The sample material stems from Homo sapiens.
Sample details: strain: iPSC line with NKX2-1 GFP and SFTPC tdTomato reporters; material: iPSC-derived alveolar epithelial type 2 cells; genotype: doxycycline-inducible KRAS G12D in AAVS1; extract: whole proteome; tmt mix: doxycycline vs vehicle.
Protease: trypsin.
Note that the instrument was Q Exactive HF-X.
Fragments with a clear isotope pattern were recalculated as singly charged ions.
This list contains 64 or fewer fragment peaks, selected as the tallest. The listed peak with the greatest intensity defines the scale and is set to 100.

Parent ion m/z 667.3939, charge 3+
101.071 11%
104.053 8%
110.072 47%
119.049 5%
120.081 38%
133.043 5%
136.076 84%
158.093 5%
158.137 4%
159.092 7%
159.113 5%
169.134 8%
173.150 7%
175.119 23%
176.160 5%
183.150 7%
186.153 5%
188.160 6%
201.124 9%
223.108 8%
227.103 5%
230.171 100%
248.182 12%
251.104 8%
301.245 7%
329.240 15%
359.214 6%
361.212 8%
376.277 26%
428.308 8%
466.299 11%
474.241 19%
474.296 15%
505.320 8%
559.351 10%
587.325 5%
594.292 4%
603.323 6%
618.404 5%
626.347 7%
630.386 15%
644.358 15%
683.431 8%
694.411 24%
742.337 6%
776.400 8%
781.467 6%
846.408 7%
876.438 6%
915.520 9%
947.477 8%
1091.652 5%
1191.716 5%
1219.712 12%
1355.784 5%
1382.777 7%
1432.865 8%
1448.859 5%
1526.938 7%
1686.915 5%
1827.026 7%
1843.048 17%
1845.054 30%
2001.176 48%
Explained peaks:
376.277,y1 +K(+229.16)
505.320,y2 +E
618.404,y3 +I
781.467,y4 +Y
1526.938,y8
359.214,b1 +(+229.16)-E
474.241,b2 +D
587.325,b3 +L
1091.652,b5 +FK(+229.16)
1219.712,b6 +Q
1382.777,b7 +Y
1191.716,a6
101.071,imm. Q
120.081,imm. F
136.076,imm. Y
230.171,whole tag
Suggested sequence: (+229.16)-EDLFK(+229.16)QYIEK(+229.16) (99%)
Theoretical neutral mass: 1999.1599 Da
Precursor error: +0.0 ppm
Matched intensity: 40%
Backbone bonds with an ion: 8 of 9
Species: Homo sapiens